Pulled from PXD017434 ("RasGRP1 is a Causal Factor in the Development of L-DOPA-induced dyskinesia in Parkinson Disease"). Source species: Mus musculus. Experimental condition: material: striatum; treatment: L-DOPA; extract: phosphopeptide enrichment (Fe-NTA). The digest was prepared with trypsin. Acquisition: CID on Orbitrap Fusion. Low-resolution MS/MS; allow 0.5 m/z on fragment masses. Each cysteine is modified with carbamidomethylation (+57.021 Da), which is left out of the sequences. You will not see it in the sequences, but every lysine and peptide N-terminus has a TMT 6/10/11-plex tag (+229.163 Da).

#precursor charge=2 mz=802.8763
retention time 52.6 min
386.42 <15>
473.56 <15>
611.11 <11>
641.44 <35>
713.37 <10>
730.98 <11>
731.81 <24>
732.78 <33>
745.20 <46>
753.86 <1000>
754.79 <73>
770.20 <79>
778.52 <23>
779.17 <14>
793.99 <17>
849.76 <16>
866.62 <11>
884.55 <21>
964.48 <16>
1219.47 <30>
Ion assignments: 386.42 (b1), 641.44 (y5), 753.86 (p-H3PO4²⁺), 778.52 (b4), 866.62 (b6-H3PO4), 964.48 (b6), 1219.47 (y10)
Candidate peptides:
* RPQS(ph)ADAYMTR 0.98
Mods: phosphorylation on S4
Chemical formula: C61[13C]4H107N19[15N]O23PS